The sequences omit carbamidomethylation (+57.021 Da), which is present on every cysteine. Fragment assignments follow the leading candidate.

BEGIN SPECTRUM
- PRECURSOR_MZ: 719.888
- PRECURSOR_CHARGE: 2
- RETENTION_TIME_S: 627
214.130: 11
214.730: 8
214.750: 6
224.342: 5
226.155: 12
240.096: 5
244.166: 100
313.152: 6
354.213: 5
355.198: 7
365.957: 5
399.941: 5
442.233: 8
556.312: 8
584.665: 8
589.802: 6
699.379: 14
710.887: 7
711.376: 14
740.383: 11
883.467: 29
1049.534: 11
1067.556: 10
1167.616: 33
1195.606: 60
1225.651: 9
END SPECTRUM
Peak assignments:
y2 +PK	244.166
y5 +PSQ	556.312
y7 +PS	740.383
y11	1225.651
b2 +GR	214.130
b6	699.379
b8 +PS	883.467
b8++	442.233
b10 +PS	1067.556
b11 +Q	1195.606
y2-H2O	226.155
y3-H2O	354.213
y3-NH3	355.198
b10-H2O	1049.534
b11-NH3++	589.802
a11	1167.616
p-H2O++	710.887
p-NH3++	711.376
PSQ internal	313.152
Rank 1: GRPSK(+72.02)TPSPSQPK
Estimated probability: 40%
Precursor neutral mass: 1437.761 Da

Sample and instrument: Material from Homo sapiens was analysed. Experimental condition: strain: HepG2; material: cells; health: hepatoblastoma; genotype: wild type; extract: lysine lactylation peptide enrichment (pan anti-Kla). The enzyme used for digestion was trypsin. Fragmentation by HCD; spectra measured on Q Exactive HF.